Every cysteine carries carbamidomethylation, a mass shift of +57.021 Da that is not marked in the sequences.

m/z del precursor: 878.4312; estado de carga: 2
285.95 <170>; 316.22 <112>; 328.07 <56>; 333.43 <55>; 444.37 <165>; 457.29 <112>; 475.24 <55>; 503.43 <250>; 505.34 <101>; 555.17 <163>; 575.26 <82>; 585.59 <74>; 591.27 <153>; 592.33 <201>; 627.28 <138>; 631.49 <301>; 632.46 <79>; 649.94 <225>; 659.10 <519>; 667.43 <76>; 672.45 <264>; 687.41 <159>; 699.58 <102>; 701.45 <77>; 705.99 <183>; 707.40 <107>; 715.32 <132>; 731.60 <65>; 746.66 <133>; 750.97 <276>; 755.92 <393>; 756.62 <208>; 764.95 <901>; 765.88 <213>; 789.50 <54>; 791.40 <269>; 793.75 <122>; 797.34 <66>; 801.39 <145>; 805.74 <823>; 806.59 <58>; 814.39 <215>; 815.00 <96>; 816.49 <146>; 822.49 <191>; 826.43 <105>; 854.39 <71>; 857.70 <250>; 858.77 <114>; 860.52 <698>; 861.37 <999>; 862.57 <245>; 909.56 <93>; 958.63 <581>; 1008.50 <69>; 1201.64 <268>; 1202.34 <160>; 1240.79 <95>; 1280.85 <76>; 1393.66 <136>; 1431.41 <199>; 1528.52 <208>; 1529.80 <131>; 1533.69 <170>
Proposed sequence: NLPDDENTPEKRAEK
Probability: 99%
Theoretical neutral mass: 1754.8435 Da; Mass error: +2.5 ppm; Explained intensity: 36%; Protein's organism: Rattus norvegicus; Precursor neutral mass: 1754.848 Da; Residues whose order the peaks leave open: N1-L2, P3-D4, E6-N7, P9-E10, R12-E14
Fragment ions:
y13^2+ 764.95
b14^2+ 805.74
y8 958.63
y11^2+ 659.10
y13-18^2+ 755.92
y5 631.49
y10 1201.64
y7 857.70
y4 503.43
b5 555.17
y7 13C 858.77
y5 13C 632.46
b6-17 667.43

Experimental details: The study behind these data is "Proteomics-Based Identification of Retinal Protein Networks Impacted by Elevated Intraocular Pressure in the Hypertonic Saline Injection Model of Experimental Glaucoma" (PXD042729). Sample: Rattus norvegicus. Experimental condition: strain: Brown Norway; material: retina; health: ocular hypertension; treatment: hypertonic saline episcleral vein injection; time: 3 weeks after ocular hypertension. Peptides were generated by digestion with trypsin. Measurements were performed with LTQ Orbitrap Velos as the instrument. Expect fragment mass errors of up to 0.5 m/z.